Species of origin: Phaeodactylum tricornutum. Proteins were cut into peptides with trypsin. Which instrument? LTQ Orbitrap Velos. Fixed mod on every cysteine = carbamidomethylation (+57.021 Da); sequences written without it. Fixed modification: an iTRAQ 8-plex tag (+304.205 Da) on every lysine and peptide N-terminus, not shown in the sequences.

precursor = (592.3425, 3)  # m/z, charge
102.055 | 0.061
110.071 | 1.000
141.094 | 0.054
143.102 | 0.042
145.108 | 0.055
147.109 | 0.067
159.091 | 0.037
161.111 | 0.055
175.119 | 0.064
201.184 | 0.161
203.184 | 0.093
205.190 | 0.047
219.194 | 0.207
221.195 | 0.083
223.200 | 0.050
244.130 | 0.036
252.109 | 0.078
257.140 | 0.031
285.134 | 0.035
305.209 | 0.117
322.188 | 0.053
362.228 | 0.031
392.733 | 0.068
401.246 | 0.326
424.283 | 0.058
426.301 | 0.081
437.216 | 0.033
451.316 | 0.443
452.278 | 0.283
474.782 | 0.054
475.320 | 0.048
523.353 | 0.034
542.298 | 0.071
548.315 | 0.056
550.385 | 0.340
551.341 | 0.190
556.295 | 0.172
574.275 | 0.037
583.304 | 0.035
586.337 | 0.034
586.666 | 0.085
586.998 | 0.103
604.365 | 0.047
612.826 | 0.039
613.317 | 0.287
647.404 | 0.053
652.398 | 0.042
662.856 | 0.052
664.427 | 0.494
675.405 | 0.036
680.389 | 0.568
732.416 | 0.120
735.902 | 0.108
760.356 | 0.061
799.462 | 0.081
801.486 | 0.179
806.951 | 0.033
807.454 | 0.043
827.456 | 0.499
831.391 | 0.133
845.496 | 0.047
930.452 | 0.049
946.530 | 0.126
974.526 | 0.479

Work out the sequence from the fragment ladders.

The uncharged mass of the precursor at m/z 592.3425 (3+) is 1774.006 Da.

We read the y series from the C-terminus, starting from water plus a proton (19.018):
y1 451.316: +432.298 = K(+304.21)
y2 550.385: +99.069 = V
y3 664.427: +114.042 = N
y4 801.486: +137.059 = H
Taking the last y ion from MH+ leaves 973.53 = a gap that this step does not resolve

Starting from a proton (1.007), the b series reads from the N-terminus:
b1 452.278: +451.271 = F with the terminal +304.21
b3 680.389: +228.111 = possibly D + L/I, or E + V, or M + P
b4 827.456: +147.067 = F
b5 974.526: +147.070 = F

These singly charged ions give only part of the sequence: F(228.111 Da)FFHNVK.

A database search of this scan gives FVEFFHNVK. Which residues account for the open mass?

228.111 Da is VE, whose residues add up to 228.111.
Calculated mass 1774.003 Da; observed 1774.006 Da.

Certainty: 99%
Assigned peaks:
110.071,imm. H
680.389,b3
827.456,b4
664.427,y3
974.526,b5
451.316,y1
550.385,y2
401.246,y4 2+
613.317,b7 2+
452.278,b1
801.486,y4
556.295,b6 2+
946.530,a5
305.209,intact tag
586.998,parent-NH3 3+ 13C
586.666,parent-NH3 3+
799.462,a4
252.109,internal HN
392.733,y4-NH3 2+
102.055,imm. E
424.283,a1
548.315,y6 2+
474.782,y5 2+
647.404,y3-NH3
662.856,b8 2+
652.398,a3
285.134,internal FH
523.353,a2
586.337,parent-H2O 3+
257.140,internal FH-CO